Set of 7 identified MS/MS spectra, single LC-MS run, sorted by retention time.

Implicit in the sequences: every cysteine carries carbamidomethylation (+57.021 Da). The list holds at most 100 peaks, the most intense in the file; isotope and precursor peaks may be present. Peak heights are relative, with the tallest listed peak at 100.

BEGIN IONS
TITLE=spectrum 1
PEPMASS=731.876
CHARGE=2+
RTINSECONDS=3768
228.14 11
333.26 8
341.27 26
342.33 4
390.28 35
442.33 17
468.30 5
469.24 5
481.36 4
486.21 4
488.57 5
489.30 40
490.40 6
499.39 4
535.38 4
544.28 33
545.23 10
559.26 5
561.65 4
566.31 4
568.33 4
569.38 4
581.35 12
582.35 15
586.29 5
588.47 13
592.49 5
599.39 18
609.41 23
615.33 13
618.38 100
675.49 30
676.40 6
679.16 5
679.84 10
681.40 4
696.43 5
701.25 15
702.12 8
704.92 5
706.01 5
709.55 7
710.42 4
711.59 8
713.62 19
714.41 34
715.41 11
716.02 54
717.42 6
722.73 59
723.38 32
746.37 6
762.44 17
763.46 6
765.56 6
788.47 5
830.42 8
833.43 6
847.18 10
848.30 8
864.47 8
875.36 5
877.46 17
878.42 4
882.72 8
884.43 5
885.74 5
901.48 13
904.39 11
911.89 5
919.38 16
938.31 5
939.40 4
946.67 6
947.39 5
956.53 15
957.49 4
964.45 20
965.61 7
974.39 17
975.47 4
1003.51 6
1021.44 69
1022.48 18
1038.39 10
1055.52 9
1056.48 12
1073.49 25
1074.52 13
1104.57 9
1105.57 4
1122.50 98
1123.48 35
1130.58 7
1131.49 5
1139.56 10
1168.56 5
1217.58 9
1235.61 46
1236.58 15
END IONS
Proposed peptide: RSPTVCSSKTPSR
Match confidence: highly likely, 95%
Chemical formula: C58H103N21O21S
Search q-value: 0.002
Protein match: Homeobox domain-containing protein (A0A8W8NAJ6)
Position in protein: 33-45
Fragment assignments:
b3 341.27
b4 442.33
y5 588.47
y6 675.49
y6 isotope 676.40
b6 701.25
b6 isotope 702.12
p-H2O++ 722.73
y7 762.44
y7 isotope 763.46
b7 788.47
b8 875.36
y8-H2O 904.39
y9 1021.44
y9 isotope 1022.48
b10 1104.57
y10 1122.50
y10 isotope 1123.48

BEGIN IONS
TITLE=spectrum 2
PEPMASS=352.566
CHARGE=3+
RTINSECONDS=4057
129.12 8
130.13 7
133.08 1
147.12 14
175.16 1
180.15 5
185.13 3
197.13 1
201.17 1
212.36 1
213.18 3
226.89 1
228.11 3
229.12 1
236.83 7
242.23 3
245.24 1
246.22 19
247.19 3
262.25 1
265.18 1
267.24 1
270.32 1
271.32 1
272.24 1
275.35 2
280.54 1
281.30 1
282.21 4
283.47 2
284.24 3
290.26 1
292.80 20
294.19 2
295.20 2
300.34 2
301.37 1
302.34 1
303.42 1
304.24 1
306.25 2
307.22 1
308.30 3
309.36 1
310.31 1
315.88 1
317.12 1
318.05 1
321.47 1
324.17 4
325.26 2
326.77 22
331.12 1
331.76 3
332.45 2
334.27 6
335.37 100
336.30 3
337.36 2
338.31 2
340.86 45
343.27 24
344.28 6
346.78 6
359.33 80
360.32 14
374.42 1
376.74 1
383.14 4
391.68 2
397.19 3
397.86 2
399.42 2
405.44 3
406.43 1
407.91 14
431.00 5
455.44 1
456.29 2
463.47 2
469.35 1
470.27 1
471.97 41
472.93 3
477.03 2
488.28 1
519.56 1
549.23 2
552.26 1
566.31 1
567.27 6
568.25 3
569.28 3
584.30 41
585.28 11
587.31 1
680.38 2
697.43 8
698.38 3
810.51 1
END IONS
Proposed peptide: LKINDIIVK
Match confidence: almost certain, 99%
Chemical formula: C49H90N12O13
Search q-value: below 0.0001
Fragment assignments:
y1-H2O 129.12
y1 147.12
y3++ 180.15
y4++ 236.83
b2 242.23
y2 246.22
b5++ 292.80
y5++ 294.19
y3 359.33
y3 isotope 360.32
y7++ 407.91
y8++ 471.97
b5-NH3 567.27
b5-NH3 isotope 568.25
b5 584.30
b5 isotope 585.28
b6 697.43
b6 isotope 698.38

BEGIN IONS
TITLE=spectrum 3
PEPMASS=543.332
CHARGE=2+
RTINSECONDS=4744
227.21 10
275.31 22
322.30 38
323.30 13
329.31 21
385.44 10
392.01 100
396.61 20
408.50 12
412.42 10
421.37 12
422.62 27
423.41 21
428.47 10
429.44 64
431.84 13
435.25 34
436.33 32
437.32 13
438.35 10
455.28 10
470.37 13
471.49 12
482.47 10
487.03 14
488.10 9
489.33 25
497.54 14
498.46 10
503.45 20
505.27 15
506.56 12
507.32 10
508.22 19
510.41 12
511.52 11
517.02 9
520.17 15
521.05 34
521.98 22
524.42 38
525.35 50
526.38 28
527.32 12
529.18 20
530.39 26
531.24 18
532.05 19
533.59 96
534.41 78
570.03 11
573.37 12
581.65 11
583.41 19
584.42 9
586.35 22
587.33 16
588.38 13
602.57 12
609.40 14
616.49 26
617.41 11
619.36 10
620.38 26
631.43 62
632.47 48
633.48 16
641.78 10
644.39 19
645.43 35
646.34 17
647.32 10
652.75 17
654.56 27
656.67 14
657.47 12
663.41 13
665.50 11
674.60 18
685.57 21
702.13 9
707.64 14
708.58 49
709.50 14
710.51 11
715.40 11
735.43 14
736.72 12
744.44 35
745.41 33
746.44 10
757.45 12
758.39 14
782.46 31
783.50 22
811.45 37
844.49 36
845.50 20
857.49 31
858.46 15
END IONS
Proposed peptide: LDLQILDKK
Match confidence: highly likely, 90%
Chemical formula: C49H88N12O15
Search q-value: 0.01
Fragment assignments:
y2 275.31
y7++ 429.44
b4 or b8++ 470.37
y4 503.45
b5 583.41
b5 isotope 584.42
y5 616.49
y5 isotope 617.41
y6 744.44
b7 811.45
y7 857.49
y7 isotope 858.46

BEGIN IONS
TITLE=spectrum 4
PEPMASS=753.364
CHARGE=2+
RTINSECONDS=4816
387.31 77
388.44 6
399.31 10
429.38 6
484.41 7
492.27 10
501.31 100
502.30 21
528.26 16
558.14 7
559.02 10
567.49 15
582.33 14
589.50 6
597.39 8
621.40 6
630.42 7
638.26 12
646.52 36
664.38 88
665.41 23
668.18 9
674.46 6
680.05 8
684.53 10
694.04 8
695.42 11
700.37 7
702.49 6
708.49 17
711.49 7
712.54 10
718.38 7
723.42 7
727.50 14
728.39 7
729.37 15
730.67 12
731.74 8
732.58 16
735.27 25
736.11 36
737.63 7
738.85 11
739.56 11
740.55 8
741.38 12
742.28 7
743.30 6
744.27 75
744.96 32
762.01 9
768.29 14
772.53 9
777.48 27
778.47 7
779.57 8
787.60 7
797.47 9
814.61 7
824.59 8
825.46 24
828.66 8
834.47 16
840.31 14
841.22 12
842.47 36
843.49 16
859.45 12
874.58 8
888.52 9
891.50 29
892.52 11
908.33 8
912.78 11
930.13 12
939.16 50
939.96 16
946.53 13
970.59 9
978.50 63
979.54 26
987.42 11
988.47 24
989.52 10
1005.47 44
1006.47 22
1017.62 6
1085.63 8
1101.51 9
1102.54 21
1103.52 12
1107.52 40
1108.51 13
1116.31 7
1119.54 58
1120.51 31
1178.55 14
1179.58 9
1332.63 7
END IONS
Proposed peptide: VDLAESNLYNPDR
Match confidence: almost certain, 99%
Chemical formula: C64H100N18O24
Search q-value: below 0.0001
Fragment assignments:
y3 387.31
y3 isotope 388.44
b4 399.31
y4-NH3 484.41
y4 501.31
y4 isotope 502.30
b5 528.26
b6-H2O 597.39
y11++ 646.52
y5 664.38
y5 isotope 665.41
b7-H2O 711.49
b7 729.37
p-H2O++ 744.27
y6 777.48
y6 isotope 778.47
b8-NH3 825.46
b8 842.47
b8 isotope 843.49
y7 891.50
y7 isotope 892.52
y8 978.50
y8 isotope 979.54
b9-NH3 988.47
b9-NH3 isotope 989.52
b9 1005.47
b9 isotope 1006.47
b10-H2O 1101.51
b10-NH3 1102.54
b10-NH3 isotope 1103.52
y9 1107.52
y9 isotope 1108.51
b10 1119.54
b10 isotope 1120.51
y10 1178.55
y10 isotope 1179.58

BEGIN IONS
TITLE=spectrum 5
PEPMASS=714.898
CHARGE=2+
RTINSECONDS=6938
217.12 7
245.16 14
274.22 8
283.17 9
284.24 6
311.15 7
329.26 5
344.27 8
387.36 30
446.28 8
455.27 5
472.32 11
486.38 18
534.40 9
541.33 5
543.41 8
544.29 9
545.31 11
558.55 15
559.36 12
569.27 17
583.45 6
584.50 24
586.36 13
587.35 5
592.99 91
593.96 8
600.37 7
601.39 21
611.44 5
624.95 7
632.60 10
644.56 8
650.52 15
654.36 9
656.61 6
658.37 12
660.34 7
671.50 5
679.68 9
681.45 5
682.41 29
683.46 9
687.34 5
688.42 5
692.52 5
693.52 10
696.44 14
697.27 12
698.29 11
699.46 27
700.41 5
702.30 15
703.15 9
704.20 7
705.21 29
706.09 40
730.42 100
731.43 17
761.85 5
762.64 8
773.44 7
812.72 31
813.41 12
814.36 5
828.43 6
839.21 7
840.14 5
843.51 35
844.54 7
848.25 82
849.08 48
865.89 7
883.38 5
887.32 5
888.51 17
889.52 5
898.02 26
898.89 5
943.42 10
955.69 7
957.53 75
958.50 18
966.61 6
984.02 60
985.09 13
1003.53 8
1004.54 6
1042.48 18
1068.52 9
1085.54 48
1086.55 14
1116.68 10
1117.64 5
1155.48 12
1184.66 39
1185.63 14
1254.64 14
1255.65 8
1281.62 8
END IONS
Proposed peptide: IMVQNIEDVLVR
Match confidence: almost certain, 99%
Chemical formula: C62H109N17O19S
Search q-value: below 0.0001
Fragment assignments:
a2 217.12
b2 245.16
y2 274.22
b3 344.27
y3 387.36
b4-NH3 455.27
b4 472.32
y4 486.38
y9++ 543.41
b5-NH3 569.27
y5-H2O 583.45
b5 586.36
b5 isotope 587.35
y10++ 592.99
y5 601.39
y11++ 658.37
a6 671.50
b6-H2O 681.45
b6-NH3 682.41
b6-NH3 isotope 683.46
b6 699.46
b6 isotope 700.41
p-H2O++ 706.09
y6 730.42
y6 isotope 731.43
b7 828.43
y7 843.51
y7 isotope 844.54
b8 943.42
y8 957.53
y8 isotope 958.50
b9 1042.48
y9 1085.54
y9 isotope 1086.55
b10 1155.48
y10 1184.66
y10 isotope 1185.63
b11 1254.64
b11 isotope 1255.65

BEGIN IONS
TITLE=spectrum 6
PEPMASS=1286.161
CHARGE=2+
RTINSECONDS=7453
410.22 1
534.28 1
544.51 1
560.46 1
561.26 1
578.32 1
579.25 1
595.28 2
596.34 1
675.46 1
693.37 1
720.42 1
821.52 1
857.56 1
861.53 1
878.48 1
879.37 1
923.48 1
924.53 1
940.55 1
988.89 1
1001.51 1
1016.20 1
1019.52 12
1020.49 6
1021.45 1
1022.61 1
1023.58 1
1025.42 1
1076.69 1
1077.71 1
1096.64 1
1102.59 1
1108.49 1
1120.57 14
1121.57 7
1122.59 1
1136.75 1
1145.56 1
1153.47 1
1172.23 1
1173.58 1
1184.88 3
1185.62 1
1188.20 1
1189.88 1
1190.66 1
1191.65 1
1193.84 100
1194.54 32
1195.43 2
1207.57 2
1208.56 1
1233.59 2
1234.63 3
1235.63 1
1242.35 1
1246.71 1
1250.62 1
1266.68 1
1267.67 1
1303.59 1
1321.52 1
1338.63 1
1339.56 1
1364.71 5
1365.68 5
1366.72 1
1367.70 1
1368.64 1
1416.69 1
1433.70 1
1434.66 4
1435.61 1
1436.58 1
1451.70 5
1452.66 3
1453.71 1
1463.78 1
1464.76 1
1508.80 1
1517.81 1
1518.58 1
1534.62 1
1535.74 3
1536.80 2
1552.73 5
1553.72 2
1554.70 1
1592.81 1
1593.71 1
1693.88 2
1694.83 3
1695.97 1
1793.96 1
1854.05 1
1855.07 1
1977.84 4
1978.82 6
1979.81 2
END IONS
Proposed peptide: ANPPSQPSVTEVMITPTTADFIVR
Match confidence: highly likely, 90%
Chemical formula: C113H183N29O37S
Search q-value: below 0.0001
Fragment assignments:
y9 1019.52
y9 isotope 1020.49
y10 1120.57
y10 isotope 1121.57
y22++ 1193.84
b12 1207.57
b12 isotope 1208.56
y11 1233.59
y12 1364.71
y12 isotope 1365.68
b14-NH3 1434.66
b14-NH3 isotope 1435.61
b14 1451.70
b14 isotope 1452.66
b15-NH3 1535.74
b15-NH3 isotope 1536.80
b15 1552.73
b15 isotope 1553.72
y15 1693.88
y15 isotope 1694.83

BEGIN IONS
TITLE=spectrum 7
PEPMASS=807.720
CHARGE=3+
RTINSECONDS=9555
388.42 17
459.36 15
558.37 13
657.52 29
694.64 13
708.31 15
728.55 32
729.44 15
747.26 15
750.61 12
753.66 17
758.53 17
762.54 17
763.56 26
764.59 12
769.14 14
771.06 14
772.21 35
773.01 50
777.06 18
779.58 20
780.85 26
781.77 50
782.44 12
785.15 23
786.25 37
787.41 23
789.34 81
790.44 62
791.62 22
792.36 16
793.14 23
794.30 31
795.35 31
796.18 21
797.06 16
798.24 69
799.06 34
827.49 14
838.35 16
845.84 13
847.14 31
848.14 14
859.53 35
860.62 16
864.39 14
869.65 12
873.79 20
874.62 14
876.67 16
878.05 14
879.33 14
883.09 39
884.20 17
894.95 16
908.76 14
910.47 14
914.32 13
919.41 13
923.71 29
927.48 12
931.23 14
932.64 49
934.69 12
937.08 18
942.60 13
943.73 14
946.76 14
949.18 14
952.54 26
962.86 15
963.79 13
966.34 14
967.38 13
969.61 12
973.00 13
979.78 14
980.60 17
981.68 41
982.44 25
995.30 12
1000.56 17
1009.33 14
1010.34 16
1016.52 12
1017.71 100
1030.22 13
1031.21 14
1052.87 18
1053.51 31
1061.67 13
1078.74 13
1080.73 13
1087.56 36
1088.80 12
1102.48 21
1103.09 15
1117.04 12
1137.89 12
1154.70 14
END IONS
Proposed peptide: HYPPTDEEMVDTFMAVVAAVAK
Match confidence: almost certain, 99%
Chemical formula: C108H165N25O34S2
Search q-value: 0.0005
Fragment assignments:
y4 388.42
y5 459.36
y6 558.37
y7 657.52
b12++ 708.31
y8 728.55
y8 isotope 729.44
b13-H2O++ 773.01
b13++ 781.77
y9 859.53
y9 isotope 860.62
b15++ 883.09
b16++ 932.64
b18++ 1017.71

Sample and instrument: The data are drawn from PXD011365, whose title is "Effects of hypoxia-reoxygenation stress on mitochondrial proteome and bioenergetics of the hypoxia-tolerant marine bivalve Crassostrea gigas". Derived from Magallana gigas. Protease: trypsin. Fragmentation was carried out by CID. Low-resolution MS/MS; allow 0.5 m/z on fragment masses.